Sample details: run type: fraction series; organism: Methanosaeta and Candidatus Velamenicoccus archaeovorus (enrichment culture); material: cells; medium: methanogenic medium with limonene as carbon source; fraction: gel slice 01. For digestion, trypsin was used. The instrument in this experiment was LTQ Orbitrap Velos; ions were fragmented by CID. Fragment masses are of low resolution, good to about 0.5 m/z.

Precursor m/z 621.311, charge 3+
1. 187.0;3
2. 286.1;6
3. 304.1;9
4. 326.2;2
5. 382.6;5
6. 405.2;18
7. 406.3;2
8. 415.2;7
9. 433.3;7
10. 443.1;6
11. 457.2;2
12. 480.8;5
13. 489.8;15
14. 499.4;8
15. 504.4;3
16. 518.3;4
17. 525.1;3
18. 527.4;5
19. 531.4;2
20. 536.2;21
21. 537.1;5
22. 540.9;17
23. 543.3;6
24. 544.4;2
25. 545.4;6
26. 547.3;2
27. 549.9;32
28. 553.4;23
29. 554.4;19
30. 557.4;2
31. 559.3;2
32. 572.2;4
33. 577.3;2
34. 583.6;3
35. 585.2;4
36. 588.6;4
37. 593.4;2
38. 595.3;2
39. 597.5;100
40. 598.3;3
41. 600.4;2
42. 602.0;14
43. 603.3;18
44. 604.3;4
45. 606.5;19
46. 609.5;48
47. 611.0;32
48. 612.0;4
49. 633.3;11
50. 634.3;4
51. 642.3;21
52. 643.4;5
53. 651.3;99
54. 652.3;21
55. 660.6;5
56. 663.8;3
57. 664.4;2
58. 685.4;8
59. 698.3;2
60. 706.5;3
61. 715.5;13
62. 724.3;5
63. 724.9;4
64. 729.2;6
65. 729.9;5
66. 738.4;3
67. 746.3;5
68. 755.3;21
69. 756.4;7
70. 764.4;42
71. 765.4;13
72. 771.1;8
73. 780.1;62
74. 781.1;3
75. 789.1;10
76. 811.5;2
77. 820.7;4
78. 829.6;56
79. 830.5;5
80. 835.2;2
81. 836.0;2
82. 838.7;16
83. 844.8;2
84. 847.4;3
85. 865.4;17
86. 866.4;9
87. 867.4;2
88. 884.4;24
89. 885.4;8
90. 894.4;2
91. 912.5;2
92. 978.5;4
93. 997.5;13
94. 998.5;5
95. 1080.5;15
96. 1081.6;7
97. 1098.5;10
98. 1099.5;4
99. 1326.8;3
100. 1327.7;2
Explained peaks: 187.0: b(2); 286.1: b(3); 304.1: y(2); 405.2: y(3); 406.3: y(3) M+1; 415.2: b(4); 489.8: y(8) 2+; 499.4: b(9) 2+; 518.3: y(4)-H2O; 536.2: y(4); 537.1: y(4) M+1; 540.9: b(10)-H2O 2+; 543.3: b(5); 544.4: b(5) M+1; 549.9: b(10) 2+; 597.5: b(11)-H2O 2+; 602.0: y(10)-H2O 2+; 606.5: b(11) 2+; 611.0: y(10) 2+; 633.3: y(5)-H2O; 642.3: b(6); 643.4: b(6) M+1; 651.3: y(5); 652.3: y(5) M+1; 663.8: b(12) 2+; 715.5: y(12)-H2O 2+; 746.3: y(6)-H2O; 755.3: b(7); 756.4: b(7) M+1; 764.4: y(6); 765.4: y(6) M+1; 771.1: b(14)-H2O 2+; 780.1: b(14) 2+; 789.1: y(13) 2+; 829.6: y(14)-H2O 2+; 838.7: y(14) 2+; 847.4: y(7)-H2O; 865.4: y(7); 866.4: y(7) M+1; 884.4: b(8); 885.4: b(8) M+1; 978.5: y(8); 997.5: b(9); 998.5: b(9) M+1; 1080.5: b(10)-H2O; 1098.5: b(10); 1099.5: b(10) M+1; 1326.8: b(12); 1327.7: b(12) M+1
Matches:
* GEVEQVLELTLDMTER, probability 99%
PTMs: none; Chemical formula: C78H132N20O30S; Bonds covered: 13 of 15; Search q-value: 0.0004; Order not fixed by the main ion series: G1-E2, E15-R16